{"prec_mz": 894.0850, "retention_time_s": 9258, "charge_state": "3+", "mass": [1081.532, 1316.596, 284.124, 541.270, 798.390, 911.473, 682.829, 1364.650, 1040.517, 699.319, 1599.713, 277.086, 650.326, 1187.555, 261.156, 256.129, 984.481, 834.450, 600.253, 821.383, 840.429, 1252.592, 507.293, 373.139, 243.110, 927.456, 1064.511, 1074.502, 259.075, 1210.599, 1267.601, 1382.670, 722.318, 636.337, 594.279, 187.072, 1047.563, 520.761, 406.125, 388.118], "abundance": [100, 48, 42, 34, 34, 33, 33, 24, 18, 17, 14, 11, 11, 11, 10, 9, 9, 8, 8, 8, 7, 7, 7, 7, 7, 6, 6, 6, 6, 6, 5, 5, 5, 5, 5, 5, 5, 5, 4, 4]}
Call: (+57.02)-GQYGHVVIEM(+15.99)EPGEPGSGFEFVNK
Assignment confidence: about even
Measured neutral mass: 2679.233 Da
Interpreted peaks: internal GE = 187.072, b2 = 243.110, internal EM(+15.99)-H2O = 259.075, y2 = 261.156, internal EM(+15.99) = 277.086, internal EPG = 284.124, internal EM(+15.99)E-H2O = 388.118, internal EM(+15.99)E = 406.125, y4 = 507.293, b9^2+ = 520.761, y10^2+ = 541.270, b10^2+ = 594.279, b5 = 600.253, y5 = 636.337, y13^2+ = 682.829, b6 = 699.319, b7 = 798.390, y7 = 840.429, b8 = 911.473, y8 = 927.456, y9 = 984.481, b9 = 1040.517, y10-NH3 = 1064.511, y10 = 1081.532, b10 = 1187.555, b11-CH4SO = 1252.592, y12 = 1267.601, b11 = 1316.596, y13 = 1364.650, b14 = 1599.713

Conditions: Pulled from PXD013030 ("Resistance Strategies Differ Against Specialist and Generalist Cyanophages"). Experimental condition: organism: Synechococcus; treatment: cyanophage infection. Peptides were produced with trypsin as the protease. Instrument: Q Exactive (fragmentation by HCD).